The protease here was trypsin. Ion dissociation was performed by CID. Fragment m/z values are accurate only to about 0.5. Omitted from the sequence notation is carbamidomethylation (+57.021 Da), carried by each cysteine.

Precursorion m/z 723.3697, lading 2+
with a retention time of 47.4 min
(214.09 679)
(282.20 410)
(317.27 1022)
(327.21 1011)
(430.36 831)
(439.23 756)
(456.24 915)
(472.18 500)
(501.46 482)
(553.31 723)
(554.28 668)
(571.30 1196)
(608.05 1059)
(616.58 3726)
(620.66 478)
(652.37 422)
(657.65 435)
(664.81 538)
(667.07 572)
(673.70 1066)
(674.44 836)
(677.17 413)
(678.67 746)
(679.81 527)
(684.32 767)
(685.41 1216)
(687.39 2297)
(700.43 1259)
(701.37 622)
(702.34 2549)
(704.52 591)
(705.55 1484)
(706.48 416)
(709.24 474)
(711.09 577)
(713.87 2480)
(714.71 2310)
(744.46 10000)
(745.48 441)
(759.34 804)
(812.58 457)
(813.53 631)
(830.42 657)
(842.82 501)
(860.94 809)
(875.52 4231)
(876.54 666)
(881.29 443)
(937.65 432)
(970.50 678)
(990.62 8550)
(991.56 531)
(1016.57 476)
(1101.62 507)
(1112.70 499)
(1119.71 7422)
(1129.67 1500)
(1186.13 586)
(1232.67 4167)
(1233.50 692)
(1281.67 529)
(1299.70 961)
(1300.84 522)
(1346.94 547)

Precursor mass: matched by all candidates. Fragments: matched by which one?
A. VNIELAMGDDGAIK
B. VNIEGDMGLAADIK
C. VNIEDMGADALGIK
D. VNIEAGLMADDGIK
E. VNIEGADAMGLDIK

C, peptide VNIEDMGADALGIK. b and y ion matches: 12 for A, 13 for B, 23 for C, 13 for D and 11 for E.

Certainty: 99%
Fragment assignments: b2 (214.09) | y3 (317.27) | b3 (327.21) | y4 (430.36) | b4-NH3 (439.23) | b4 (456.24) | y5 (501.46) | b5-H2O (553.31) | b5 (571.30) | y12-H2O++ (608.05) | y6 or y12++ (616.58) | b6-H2O (684.32) | b6-NH3 (685.41) | y7 (687.39) | b6 (702.34) | y8 (744.46) | y8 iso1 (745.48) | b7 (759.34) | b8-NH3 (813.53) | b8 (830.42) | y9 (875.52) | y9 iso1 (876.54) | y10 (990.62) | y10 iso1 (991.56) | b10 (1016.57) | y11 (1119.71) | b11 (1129.67) | y12 (1232.67) | y12 iso1 (1233.50) | b13-H2O (1281.67) | b13 (1299.70) | b13 iso1 (1300.84)